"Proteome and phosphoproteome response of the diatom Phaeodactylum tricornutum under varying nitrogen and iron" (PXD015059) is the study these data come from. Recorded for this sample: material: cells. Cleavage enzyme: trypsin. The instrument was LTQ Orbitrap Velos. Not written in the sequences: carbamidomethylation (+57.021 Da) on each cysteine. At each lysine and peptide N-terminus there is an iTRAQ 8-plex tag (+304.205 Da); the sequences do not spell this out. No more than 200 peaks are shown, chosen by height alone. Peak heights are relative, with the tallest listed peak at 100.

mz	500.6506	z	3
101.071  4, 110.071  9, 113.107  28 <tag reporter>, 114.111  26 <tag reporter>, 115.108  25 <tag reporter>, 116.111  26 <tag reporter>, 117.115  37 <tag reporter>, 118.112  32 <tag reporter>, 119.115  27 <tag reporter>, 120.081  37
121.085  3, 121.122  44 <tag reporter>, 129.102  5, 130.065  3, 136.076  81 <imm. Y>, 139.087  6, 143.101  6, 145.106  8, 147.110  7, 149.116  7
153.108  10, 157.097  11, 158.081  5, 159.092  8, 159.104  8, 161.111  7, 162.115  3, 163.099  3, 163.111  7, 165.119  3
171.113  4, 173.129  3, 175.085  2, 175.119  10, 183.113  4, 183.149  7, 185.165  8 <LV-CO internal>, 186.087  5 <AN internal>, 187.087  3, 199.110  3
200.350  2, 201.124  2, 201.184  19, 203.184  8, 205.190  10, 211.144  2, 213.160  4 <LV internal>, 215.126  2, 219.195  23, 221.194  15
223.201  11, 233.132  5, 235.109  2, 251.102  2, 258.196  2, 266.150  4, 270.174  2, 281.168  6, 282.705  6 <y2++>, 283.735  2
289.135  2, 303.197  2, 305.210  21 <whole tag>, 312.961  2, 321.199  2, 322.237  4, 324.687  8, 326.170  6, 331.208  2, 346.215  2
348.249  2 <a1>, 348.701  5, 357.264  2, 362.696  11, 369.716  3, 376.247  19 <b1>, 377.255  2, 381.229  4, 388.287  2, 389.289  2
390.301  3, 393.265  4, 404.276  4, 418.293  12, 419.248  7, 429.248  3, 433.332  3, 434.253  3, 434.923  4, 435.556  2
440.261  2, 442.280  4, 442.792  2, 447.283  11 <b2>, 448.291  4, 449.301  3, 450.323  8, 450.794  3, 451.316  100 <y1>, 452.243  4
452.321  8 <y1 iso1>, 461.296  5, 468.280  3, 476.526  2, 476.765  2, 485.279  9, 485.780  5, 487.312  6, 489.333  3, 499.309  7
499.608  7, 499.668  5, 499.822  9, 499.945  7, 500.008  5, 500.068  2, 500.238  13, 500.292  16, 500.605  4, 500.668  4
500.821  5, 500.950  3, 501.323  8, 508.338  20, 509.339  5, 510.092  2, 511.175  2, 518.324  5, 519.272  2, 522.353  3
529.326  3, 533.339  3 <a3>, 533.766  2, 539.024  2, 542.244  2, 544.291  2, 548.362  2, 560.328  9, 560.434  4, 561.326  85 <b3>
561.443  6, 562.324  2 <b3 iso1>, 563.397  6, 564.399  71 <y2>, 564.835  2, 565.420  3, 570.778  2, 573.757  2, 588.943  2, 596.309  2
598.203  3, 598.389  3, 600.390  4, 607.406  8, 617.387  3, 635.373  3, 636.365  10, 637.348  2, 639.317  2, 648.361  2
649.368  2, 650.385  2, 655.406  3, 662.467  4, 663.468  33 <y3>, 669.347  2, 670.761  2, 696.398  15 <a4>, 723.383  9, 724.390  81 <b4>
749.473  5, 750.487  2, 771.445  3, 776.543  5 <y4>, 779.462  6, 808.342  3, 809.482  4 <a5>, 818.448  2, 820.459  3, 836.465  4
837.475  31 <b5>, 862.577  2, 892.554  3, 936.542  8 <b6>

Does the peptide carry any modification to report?
Negative.

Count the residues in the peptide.
Its length is 8 residues.

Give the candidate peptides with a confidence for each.
AANYLVLK
ID confidence: 99%

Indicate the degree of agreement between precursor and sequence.
With a calculated m/z of 500.6517, the error comes to -2.2 ppm.

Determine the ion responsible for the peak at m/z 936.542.
The peak at m/z 936.542 is assigned to b6, which represents the first 6 residues (AANYLV), charge 1+.